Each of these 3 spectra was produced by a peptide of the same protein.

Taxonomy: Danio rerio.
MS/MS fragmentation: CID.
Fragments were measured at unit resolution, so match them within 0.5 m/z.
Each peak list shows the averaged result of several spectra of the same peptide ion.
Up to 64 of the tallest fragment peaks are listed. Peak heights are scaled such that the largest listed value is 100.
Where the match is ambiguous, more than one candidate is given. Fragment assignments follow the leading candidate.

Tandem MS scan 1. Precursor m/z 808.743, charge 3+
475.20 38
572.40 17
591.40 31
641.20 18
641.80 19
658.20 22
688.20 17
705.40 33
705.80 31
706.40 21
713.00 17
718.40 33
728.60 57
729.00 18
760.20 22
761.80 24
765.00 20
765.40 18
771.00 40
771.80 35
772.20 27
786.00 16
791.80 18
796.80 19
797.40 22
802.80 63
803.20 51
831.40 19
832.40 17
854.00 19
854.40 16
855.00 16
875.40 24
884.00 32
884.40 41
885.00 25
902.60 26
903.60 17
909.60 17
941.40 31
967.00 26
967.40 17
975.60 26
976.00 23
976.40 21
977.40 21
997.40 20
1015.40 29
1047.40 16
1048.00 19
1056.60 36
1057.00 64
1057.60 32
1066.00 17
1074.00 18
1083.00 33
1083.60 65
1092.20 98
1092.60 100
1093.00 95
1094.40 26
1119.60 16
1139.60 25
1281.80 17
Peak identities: 1092.20 y19++ | 1057.00 y18++ | 802.80 precursor-H2O+++ | 728.60 y19+++ | 884.40 y15++ | 475.20 y4+ | 718.40 y6+ | 705.40 y12++ | 941.40 y16++ | 1015.40 b9+ | 975.60 b17++ | 902.60 y8+ | 1139.60 b20++ | 761.80 b13++ | 658.20 b6+ | 797.40 b14++ | 831.40 y7+ | 641.80 y11++ | 854.00 b15++ | 1281.80 y11+ | 572.40 b10++ | 903.60 y8+ isotope
Candidate: LKATEDELDKYSEALKDAQEK
Assignment confidence: 99%

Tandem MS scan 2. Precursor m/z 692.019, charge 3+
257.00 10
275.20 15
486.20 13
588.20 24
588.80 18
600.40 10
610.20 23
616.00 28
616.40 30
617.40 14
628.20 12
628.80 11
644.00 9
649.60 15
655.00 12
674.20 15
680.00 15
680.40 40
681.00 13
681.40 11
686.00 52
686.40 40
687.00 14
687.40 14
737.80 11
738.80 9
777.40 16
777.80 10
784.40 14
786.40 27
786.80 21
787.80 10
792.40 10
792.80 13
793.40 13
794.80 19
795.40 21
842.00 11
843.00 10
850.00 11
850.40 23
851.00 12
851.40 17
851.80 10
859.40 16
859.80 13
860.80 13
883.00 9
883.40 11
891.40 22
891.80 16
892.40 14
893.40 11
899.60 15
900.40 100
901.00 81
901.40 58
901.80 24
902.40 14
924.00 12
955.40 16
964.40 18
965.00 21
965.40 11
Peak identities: 900.40 b16++ | 686.00 precursor-H2O+++ | 616.40 y16+++ | 794.80 y14++ | 964.40 b17++ | 859.40 y15++ | 275.20 y2+ | 784.40 b7+ | 486.20 b4+ | 737.80 y13++ | 600.40 b5+ | 792.40 b14++
Candidate: LDKENALDRAEQAETDKK
Assignment confidence: 99%

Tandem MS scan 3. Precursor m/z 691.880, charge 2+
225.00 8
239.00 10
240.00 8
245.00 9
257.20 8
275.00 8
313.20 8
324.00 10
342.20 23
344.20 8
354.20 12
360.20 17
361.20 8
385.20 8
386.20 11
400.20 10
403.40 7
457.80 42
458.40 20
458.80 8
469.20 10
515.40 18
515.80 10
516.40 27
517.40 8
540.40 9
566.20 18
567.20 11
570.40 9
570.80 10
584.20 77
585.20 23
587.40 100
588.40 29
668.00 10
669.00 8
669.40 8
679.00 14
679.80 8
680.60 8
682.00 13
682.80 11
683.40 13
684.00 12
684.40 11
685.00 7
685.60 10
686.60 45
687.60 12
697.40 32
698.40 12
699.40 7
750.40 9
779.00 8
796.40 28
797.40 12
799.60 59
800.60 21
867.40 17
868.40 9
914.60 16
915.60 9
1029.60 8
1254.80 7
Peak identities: 587.40 y5+ | 584.20 b5+ | 799.60 y7+ | 686.60 y6+ | 457.80 y8++ | 697.40 b6+ | 588.40 y5+ isotope | 796.40 b7+ | 516.40 y4+ | 585.20 b5+ isotope | 800.60 y7+ isotope | 515.40 y9++ | 566.20 b5-H2O+ | 867.40 b8+ | 914.60 y8+ | 797.40 b7+ isotope | 687.60 y6+ isotope | 354.20 b3+ | 698.40 b6+ isotope | 469.20 b4+ | 868.40 b8+ isotope | 570.40 y5-NH3+ | 915.60 y8+ isotope | 385.20 y3-H2O+ | 257.20 y2-H2O+ | 517.40 y4+ isotope | 1029.60 y9+ | 403.40 y3+ | 1254.80 y11-NH3+
Candidate: Q[Gln->pyro-Glu]LEDDLVALQKK
Assignment confidence: 99%

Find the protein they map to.
Tropomyosin alpha-1 chain (tpma, P13104).

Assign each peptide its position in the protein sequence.
LDKENALDRAEQAETDKK (13-30), QLEDDLVALQKK (38-49), LKATEDELDKYSEALKDAQEK (50-70).

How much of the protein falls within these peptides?
covered=51; length=284 residues; coverage=18%